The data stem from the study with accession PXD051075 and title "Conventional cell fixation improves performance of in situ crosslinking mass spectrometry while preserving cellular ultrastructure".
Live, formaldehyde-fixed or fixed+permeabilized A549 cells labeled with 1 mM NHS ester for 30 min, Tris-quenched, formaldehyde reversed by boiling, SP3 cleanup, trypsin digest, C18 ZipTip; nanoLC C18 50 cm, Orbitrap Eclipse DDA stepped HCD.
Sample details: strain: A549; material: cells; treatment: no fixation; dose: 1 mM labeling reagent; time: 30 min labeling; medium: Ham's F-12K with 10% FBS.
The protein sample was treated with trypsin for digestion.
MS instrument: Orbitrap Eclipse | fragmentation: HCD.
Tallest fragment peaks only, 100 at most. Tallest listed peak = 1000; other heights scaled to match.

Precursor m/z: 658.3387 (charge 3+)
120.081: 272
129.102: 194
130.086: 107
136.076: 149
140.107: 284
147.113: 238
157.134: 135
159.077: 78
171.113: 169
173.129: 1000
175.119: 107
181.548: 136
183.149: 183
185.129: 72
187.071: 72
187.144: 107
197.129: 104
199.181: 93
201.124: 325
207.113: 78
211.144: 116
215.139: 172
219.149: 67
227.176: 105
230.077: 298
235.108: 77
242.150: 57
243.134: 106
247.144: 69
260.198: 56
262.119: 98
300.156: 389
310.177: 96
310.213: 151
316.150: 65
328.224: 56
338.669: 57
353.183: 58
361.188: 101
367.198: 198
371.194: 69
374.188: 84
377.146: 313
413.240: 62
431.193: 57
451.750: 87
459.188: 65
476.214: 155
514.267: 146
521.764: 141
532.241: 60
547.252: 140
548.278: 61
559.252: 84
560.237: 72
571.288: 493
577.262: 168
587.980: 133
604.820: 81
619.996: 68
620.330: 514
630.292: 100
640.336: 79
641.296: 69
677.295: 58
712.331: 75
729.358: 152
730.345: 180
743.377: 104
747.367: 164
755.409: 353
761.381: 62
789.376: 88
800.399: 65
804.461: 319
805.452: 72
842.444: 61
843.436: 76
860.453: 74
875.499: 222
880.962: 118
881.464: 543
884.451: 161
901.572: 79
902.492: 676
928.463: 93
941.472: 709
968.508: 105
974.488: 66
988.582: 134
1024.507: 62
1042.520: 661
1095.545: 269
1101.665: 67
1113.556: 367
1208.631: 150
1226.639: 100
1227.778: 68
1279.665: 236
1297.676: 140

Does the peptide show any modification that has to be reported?
Yes, the peptide carries propionylation on K13.

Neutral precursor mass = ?
1971.994 Da, from (m/z − 1.00728) × 3.

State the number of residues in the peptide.
Residue count: 18.

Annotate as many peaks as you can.
120.08: imm F
129.10: y1-H2O
130.09: y1-NH3
136.08: imm Y
147.11: y1
157.13: int. AL-CO
159.08: int. TG
171.11: int. VA
173.13: a2
185.13: int. AL
187.07: int. GE
201.12: b2
219.15: int. FV-CO
230.08: int. DN
242.15: int. K[Propionyl]G
247.14: int. FV
262.12: int. NF
310.18: y2
316.15: b3
353.18: int. GEK[Propionyl]-H2O
361.19: int. NFV
367.20: y3
371.19: int. GEK[Propionyl]
377.15: int. DNF
476.21: int. VDNF
514.27: y4
521.76: y9++
548.28: y10-H2O++
559.25: b5-H2O
560.24: b5-NH3
571.29: y5
577.26: b5
604.82: y11-H2O++
640.34: y12-H2O++
729.36: b7-H2O
730.35: b7-NH3
747.37: b7
755.41: y6
842.44: b8-H2O
860.45: b8
884.45: y7
941.47: y8
1024.51: y9-H2O
1042.52: y9
1095.55: y10-H2O
1113.56: y10
1208.63: y11-H2O
1226.64: y11
1279.67: y12-H2O
1297.68: y12

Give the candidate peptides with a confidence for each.
TVDNFVALATGEK[Propionyl]GFGYK (confidence 0.90)